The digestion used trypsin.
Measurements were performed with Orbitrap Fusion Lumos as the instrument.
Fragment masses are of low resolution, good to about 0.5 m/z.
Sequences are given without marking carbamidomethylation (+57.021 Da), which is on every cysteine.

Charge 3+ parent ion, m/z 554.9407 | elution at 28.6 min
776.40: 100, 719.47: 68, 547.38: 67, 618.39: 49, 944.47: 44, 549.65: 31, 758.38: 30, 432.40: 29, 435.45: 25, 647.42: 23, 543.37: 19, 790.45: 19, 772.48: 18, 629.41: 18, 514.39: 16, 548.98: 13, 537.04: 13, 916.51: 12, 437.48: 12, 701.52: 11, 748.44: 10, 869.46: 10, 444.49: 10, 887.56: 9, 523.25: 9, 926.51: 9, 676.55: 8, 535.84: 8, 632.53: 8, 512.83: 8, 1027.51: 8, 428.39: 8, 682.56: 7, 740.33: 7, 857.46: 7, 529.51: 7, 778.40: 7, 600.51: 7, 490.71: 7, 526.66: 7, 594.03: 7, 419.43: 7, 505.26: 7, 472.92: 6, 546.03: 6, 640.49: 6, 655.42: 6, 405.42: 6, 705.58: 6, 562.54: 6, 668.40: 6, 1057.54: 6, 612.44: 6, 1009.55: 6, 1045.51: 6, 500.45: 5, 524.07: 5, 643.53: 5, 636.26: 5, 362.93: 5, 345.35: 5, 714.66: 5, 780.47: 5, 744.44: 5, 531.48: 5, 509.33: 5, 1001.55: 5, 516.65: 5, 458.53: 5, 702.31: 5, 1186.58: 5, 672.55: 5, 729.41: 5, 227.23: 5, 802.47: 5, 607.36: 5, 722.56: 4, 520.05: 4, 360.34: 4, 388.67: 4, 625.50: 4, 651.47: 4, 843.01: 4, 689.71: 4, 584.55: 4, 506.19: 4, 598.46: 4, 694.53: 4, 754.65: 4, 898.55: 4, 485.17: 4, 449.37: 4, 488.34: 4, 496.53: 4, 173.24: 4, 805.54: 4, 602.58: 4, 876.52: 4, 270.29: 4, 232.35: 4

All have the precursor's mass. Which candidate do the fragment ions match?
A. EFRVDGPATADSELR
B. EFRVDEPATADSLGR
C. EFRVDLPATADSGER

EFRVDEPATADSLGR (B). Matched b and y ions stand at 4 for A, 20 for B and 4 for C.

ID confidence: 99%
Fragment annotation: 345.35 [y3], 360.34 [y7²⁺], 432.40 [y4], 435.45 [y9-H2O²⁺], 437.48 [b7²⁺], 444.49 [y9²⁺], 514.39 [b4-H2O or b9-H2O²⁺], 523.25 [b9²⁺], 547.38 [y5], 548.98 [prec-H2O³⁺], 618.39 [y6], 629.41 [b5-H2O], 647.42 [b5], 719.47 [y7], 748.44 [a6], 758.38 [b6-H2O or y14-H2O²⁺], 772.48 [y8-H2O], 776.40 [b6], 790.45 [y8], 887.56 [y9], 916.51 [a8], 926.51 [b8-H2O], 944.47 [b8], 1045.51 [b9]